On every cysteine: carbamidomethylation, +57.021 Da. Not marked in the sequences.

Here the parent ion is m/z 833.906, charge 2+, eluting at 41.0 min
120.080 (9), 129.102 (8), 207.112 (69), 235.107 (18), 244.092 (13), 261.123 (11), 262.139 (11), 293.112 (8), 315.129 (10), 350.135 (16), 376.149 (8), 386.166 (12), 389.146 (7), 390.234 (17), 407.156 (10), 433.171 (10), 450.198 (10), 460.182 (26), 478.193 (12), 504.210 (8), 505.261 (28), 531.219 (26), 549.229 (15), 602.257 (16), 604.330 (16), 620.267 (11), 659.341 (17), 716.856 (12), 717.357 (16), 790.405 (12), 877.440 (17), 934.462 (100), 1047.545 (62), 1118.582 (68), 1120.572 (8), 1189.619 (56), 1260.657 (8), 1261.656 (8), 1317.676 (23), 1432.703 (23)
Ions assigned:
- 120.080: immonium F
- 129.102: y1-H2O
- 207.112: a2
- 235.107: b2
- 244.092: DGA internal
- 262.139: y2
- 315.129: DGAA internal
- 350.135: b3
- 389.146: b4-H2O
- 390.234: y3
- 407.156: b4
- 450.198: a5
- 460.182: b5-H2O
- 478.193: b5
- 505.261: y4
- 531.219: b6-H2O
- 549.229: b6
- 602.257: b7-H2O
- 604.330: y5
- 620.267: b7
- 659.341: y13^2
- 716.856: y14^2
- 717.357: y14^2 isotope
- 790.405: y6
- 877.440: y7
- 934.462: y8
- 1047.545: y9
- 1118.582: y10
- 1189.619: y11
- 1260.657: y12
- 1261.656: y12 isotope
- 1317.676: y13
- 1432.703: y14
Rank 1: SFDGAAALGSWVDKDK (99%)
Modified residues: none | Molecular formula: C74H111N19O25 | Monoisotopic mass: 1665.7999 Da | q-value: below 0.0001 | Residues whose order the peaks leave open: S1-F2, D15-K16

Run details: The biological source of the sample is Prevotella intermedia ATCC 25611 = DSM 20706. Conditions of this sample: strain: ATCC 25611. Digestion protease: trypsin. Measured on Orbitrap Fusion Lumos.